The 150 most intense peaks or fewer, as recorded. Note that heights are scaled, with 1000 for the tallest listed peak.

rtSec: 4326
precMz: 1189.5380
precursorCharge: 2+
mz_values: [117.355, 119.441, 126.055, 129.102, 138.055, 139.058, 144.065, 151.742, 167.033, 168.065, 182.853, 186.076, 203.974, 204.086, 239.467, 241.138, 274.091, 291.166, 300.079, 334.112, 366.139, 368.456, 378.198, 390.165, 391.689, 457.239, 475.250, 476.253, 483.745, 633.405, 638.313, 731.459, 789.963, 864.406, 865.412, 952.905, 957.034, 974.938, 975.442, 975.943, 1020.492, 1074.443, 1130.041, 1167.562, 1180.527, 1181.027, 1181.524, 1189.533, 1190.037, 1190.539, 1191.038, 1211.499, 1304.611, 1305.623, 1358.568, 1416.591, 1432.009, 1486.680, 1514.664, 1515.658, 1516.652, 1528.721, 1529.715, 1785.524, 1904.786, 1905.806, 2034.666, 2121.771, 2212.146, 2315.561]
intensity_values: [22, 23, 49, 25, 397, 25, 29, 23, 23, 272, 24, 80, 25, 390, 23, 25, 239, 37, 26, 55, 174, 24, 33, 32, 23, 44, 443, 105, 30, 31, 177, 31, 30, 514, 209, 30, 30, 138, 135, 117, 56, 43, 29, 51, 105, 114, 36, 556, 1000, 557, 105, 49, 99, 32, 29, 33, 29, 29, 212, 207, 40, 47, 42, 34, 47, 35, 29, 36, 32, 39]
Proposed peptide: GLGSDGFTDSHHFGVPEYPSSGK
Probability: 90%
Mods: none | Molecular formula: C105H148N28O36 | Theoretical neutral mass: 2377.0611 Da | Precursor mass error: +0.1 ppm | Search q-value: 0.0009 | Specificity: one end was not made by the enzyme | Residues whose order the peaks leave open: G1-D5, G6-D9, S10-H11, G14-V15, P16-E17, S21-K23
Fragment ions: 291.17 -> y3, 378.20 -> y4, 475.25 -> y5, 638.31 -> y6, 864.41 -> y8, 1020.49 -> y10, 1167.56 -> y11, 1304.61 -> y12, 1528.72 -> y14, 974.94 -> y18^2, 1074.44 -> b11, 1211.50 -> b12, 1358.57 -> b13, 1514.66 -> b15, 129.10 -> y1-18, 457.24 -> y5-18, 1180.53 -> prec-18^2, 1189.53 -> prec^2, 390.17 -> internal PEY, 476.25 -> y5 isotope, 865.41 -> y8 isotope, 975.44 -> y18^2 isotope, 975.94 -> y18^2 2nd isotope, 1181.03 -> prec-18^2 isotope, 1181.52 -> prec-18^2 2nd isotope, 1190.04 -> prec^2 isotope, 1190.54 -> prec^2 2nd isotope, 1191.04 -> prec^2 3rd isotope, 1305.62 -> y12 isotope, 1515.66 -> b15 isotope, 1516.65 -> b15 2nd isotope, 1529.72 -> y14 isotope

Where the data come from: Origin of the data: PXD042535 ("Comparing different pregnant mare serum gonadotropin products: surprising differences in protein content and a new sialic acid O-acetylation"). Organism(s): Equus caballus. Experimental condition: material: pregnant mare serum gonadotropin product; product: company D. The peptides result from digestion with trypsin. Instrument of acquisition: Q Exactive.